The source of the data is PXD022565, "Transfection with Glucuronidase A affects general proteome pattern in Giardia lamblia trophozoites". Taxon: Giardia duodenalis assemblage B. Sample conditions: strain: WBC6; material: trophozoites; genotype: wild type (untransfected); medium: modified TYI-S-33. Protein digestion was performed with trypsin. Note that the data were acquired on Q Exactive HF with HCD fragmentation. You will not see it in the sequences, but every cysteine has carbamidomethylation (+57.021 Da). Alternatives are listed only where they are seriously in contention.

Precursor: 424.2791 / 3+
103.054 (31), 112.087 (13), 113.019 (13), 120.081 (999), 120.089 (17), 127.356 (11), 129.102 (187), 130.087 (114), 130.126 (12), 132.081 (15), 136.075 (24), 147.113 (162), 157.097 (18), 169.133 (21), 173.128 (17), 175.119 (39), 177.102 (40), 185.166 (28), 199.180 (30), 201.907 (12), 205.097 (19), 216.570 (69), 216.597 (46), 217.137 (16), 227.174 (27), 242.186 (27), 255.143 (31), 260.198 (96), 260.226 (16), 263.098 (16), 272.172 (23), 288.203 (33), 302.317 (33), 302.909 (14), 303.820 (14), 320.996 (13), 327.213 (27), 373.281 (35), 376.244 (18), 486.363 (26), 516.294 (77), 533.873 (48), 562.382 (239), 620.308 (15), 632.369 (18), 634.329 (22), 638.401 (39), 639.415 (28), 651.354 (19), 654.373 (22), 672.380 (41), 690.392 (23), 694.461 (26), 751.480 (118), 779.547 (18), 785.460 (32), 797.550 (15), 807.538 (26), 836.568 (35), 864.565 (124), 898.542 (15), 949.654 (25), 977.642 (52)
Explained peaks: 120.081 immonium F, 562.382 y10 2+, 129.102 y1-H2O, 147.113 y1, 130.087 y1-NH3, 260.198 y2, 533.873 y9 2+, 672.380 b6, 177.102 a2, 373.281 y3, 785.460 b7, 199.180 internal-IL-CO, 327.213 internal-GLR, 242.186 y2-H2O, 227.174 internal-IL, 486.363 y4, 654.373 b6-H2O, 205.097 b2, 779.547 y7-H2O, 898.542 b8, 797.550 y7, 112.087 immonium R-NH3
Putative peptide: FGLRPTILLLK (secure)
Backbone bonds with an ion: 8 of 10
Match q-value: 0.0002
Neutral mass: 1269.815 Da
Stretches of unproven order: L3-R4, P5-T6